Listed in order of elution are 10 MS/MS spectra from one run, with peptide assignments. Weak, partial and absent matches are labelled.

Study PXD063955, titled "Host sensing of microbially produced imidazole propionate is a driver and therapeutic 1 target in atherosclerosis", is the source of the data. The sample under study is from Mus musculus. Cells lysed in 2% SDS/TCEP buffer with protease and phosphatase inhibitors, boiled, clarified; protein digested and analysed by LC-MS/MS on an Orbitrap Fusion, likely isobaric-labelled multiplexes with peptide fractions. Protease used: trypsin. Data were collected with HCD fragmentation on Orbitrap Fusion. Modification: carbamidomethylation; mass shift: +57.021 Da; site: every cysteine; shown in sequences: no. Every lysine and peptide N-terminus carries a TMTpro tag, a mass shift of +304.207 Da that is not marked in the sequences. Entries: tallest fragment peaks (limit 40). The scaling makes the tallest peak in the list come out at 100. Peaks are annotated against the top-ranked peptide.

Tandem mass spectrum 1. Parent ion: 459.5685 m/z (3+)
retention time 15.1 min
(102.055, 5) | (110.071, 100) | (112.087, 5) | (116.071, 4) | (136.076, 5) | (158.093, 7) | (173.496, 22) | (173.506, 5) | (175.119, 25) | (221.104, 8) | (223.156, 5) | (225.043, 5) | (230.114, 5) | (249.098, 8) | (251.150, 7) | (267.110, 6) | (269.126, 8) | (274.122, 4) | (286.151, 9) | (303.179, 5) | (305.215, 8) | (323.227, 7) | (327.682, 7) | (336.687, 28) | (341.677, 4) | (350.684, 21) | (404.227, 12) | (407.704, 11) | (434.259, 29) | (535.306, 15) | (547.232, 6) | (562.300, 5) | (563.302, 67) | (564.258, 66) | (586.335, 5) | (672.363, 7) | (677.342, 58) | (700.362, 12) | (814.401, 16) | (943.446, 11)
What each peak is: {"imm H": 110.071, "b2": 563.302, "y4": 564.258, "y5": 677.342, "b1": 434.259, "y1": 175.119, "b3++": 350.684, "y6": 814.401, "a2": 535.306, "y3": 404.227, "b3": 700.362, "y6++": 407.704, "y7": 943.446, "y2-NH3": 286.151, "internal EH-H2O": 249.098, "tag ion": 305.215, "y1-NH3": 158.093, "internal HL": 251.150, "a3": 672.363, "internal EH": 267.110, "y4-NH3": 547.232, "y2": 303.179, "internal HL-CO": 223.156, "imm R-NH3": 112.087, "internal TQ": 230.114, "imm E": 102.055, "y4-NH3++": 274.122, "b3-H2O++": 341.677}
Possible identities:
1. EEHLCTQR (high, 99%)

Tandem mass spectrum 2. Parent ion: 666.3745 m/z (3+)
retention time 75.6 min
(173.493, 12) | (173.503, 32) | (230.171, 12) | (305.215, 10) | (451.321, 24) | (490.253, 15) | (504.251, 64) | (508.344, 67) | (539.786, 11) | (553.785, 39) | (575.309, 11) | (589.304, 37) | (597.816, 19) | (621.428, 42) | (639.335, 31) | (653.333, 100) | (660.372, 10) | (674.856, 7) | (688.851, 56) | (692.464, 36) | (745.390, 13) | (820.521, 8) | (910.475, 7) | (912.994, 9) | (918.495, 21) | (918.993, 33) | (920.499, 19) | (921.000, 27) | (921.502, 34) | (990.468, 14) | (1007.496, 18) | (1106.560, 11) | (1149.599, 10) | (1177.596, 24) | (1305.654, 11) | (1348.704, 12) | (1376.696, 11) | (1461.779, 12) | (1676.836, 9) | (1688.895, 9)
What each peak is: {"b8++": 653.333, "y2": 508.344, "b5++": 504.251, "b9++": 688.851, "y3": 621.428, "b6++": 553.785, "b7++": 589.304, "y4": 692.464, "y1": 451.321, "b7": 1177.596, "b5": 1007.496, "b5-NH3": 990.468, "b10++": 745.390, "a9": 1348.704, "b6": 1106.560, "b8": 1305.654, "b9": 1376.696, "tag ion": 305.215, "a7": 1149.599, "precursor-H2O+++": 660.372, "y5": 820.521}
Possible identities:
1. RQCEEVAQALGK (high, 99%)

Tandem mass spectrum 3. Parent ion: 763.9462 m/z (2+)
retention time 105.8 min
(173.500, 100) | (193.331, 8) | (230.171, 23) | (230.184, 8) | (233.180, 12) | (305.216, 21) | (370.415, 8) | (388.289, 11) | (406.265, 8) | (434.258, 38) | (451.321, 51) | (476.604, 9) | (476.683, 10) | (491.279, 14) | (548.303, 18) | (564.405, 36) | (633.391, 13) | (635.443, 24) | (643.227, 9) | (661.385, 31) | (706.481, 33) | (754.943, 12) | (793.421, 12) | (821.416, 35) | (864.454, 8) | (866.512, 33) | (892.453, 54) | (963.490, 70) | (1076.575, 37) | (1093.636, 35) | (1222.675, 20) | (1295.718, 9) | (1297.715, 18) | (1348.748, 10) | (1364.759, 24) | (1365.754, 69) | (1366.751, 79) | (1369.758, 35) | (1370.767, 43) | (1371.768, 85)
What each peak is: {"b7": 963.490, "b6": 892.453, "y1": 451.321, "b1": 434.258, "b8": 1076.575, "y2": 564.405, "y8": 1093.636, "b5": 821.416, "y4": 706.481, "y5": 866.512, "b4": 661.385, "y3": 635.443, "tag ion": 305.216, "b3": 548.303, "b2": 491.279, "a4": 633.391, "a5": 793.421, "precursor-H2O++": 754.943, "a6": 864.454, "a1": 406.265}
Possible identities:
1. EGGLCAALK (high, 99%)

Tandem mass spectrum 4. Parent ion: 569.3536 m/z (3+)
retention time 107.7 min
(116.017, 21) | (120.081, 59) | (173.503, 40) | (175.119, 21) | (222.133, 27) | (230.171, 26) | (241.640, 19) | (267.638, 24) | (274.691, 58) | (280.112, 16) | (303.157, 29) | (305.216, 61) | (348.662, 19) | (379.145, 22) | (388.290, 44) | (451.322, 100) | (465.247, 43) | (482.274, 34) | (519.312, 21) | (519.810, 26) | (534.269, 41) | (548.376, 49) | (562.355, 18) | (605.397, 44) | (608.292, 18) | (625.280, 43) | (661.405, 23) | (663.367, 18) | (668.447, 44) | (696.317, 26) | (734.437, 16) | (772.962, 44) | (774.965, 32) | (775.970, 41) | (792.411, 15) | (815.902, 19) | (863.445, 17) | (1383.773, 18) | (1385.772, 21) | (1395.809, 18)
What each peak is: {"tag ion": 305.216, "y6": 668.447, "b4++": 519.810, "b7++": 661.405, "y1": 175.119}
Possible identities:
1. KGEDILGPLR (fairly high, 90%)

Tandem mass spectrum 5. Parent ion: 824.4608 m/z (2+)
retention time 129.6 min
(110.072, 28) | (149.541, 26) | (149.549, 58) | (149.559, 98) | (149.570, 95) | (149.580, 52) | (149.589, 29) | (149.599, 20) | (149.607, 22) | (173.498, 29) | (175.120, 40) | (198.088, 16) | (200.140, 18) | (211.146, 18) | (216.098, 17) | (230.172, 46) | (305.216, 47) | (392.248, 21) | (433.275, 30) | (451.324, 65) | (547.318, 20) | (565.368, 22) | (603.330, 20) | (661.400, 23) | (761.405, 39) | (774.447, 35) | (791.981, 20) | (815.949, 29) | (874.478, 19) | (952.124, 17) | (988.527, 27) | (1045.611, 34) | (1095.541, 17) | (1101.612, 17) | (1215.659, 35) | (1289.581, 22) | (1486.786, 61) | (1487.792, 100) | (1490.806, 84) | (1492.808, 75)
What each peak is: {"tag ion": 305.216, "y1": 175.120, "y7": 761.405, "y11": 1215.659, "b4": 774.447, "b1": 433.275, "precursor-NH3++": 815.949, "y9": 988.527, "y5": 603.330, "b2": 547.318, "y8": 874.478, "y10": 1101.612}
Possible identities:
1. QNINLSAPIMSR (high, 99%)

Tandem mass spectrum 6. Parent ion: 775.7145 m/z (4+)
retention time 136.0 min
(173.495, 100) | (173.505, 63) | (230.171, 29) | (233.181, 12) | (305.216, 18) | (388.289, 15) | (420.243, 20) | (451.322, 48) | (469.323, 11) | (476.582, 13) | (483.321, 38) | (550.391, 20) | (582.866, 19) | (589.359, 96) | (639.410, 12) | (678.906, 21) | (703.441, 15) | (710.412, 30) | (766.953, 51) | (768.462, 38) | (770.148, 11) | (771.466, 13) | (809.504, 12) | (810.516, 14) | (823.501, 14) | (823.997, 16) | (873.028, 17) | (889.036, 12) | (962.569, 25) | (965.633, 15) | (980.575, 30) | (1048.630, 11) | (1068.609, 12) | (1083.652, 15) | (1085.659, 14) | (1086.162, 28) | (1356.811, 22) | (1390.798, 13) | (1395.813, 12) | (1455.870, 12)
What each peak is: {"y1": 451.322, "b3++": 483.321, "y12++": 962.569, "y6": 1356.811, "y6++": 678.906, "b1": 420.243, "tag ion": 305.216, "b3": 965.633, "precursor-NH3++++": 771.466, "y7": 1455.870}
Possible identities:
1. DLKPNGANILVTEENKK (fairly high, 90%)

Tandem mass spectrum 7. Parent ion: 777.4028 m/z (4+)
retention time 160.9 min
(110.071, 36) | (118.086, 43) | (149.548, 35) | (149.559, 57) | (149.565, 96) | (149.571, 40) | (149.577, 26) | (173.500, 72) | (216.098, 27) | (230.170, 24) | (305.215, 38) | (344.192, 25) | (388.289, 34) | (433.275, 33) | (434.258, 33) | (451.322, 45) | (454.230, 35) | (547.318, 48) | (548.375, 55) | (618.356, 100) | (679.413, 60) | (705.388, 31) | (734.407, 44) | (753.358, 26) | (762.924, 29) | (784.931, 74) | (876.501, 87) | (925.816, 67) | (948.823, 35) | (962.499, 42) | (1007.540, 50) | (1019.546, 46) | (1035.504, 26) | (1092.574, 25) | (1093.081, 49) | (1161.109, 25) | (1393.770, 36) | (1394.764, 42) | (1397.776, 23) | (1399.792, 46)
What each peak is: {"b4": 618.356, "b10++": 784.931, "b15++ iso1": 1093.081, "b3": 547.318, "b9++": 734.407, "y1": 118.086, "b13++": 962.499, "tag ion": 305.215, "imm H": 110.071, "internal PLGAD": 454.230, "b1": 433.275, "b5": 705.388, "internal GAS": 216.098, "b8": 1035.504, "internal PEELFH": 753.358, "b15++": 1092.574, "b16++": 1161.109}
Possible identities:
1. QGGASQSDKTPEELFHPLGADSQV (fairly high, 90%)

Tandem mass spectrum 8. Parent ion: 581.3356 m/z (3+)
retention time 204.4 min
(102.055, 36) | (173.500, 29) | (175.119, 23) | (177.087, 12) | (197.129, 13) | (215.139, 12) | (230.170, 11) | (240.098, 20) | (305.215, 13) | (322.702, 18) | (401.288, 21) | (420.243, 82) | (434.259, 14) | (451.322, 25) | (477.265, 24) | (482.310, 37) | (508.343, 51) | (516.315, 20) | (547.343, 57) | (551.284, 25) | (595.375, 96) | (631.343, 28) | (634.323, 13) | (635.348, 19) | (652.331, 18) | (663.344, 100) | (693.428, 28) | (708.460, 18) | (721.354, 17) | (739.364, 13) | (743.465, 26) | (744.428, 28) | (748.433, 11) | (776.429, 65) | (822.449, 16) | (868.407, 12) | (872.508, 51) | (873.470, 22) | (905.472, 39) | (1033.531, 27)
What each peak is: {"y4": 482.310, "b4": 693.428, "y1": 175.119, "y7": 822.449, "tag ion": 305.215}
Possible identities:
1. AGFLINPQDPIPR (fairly high, 90%)

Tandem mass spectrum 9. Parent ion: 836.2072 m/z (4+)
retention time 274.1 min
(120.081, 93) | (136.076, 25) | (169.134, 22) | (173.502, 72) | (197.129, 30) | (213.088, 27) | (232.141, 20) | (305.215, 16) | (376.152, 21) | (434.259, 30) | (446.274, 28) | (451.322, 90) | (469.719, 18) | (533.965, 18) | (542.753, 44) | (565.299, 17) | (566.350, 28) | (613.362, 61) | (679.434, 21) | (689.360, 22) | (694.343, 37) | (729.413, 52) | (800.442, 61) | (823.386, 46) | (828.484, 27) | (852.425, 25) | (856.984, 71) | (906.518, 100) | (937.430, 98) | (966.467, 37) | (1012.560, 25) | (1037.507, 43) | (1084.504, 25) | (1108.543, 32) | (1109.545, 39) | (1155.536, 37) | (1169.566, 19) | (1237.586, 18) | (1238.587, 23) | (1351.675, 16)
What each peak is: {"b10++": 906.518, "y1": 451.322, "b9++": 856.984, "b5++": 613.362, "b8++": 800.442, "y3": 729.413, "y2": 566.350, "y4": 828.484, "imm Y": 136.076, "b12++": 1012.560, "internal PDY": 376.152, "tag ion": 305.215}
Possible identities:
1. MDLEKPNYIVPDYMPVVYDK (fairly high, 90%)
Apparently also in the isolation window: EMEENFALEAANYQDTIGR/3 at m/z 835.73, with y2 232.141, y4 446.274, b2 565.299, y6 689.360, b3 694.343, b4 823.386, y7 852.425, b5 937.430, y8 966.467, y9 1037.507, b6 1084.504, y10 1108.543, b7 1155.536, y11 1237.586

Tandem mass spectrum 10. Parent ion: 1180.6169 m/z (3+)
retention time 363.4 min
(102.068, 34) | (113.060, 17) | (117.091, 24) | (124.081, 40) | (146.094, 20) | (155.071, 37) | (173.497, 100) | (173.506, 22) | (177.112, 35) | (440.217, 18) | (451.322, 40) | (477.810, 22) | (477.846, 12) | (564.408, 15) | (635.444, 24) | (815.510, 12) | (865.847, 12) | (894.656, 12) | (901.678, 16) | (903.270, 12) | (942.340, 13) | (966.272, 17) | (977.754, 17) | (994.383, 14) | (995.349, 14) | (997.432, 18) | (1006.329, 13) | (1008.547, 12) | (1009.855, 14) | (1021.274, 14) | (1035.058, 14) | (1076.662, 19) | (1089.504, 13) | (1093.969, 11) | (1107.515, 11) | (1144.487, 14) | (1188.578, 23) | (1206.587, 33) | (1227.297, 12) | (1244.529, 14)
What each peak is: {"y1": 451.322, "b9": 1206.587, "y3": 635.444, "b9-H2O": 1188.578, "y8": 1076.662, "internal VPEN": 440.217, "y2": 564.408, "b8-H2O": 1089.504, "b8": 1107.515}
Possible identities:
1. EAVGDDESVPENVLNFDDLTADALAALK (low, 60%)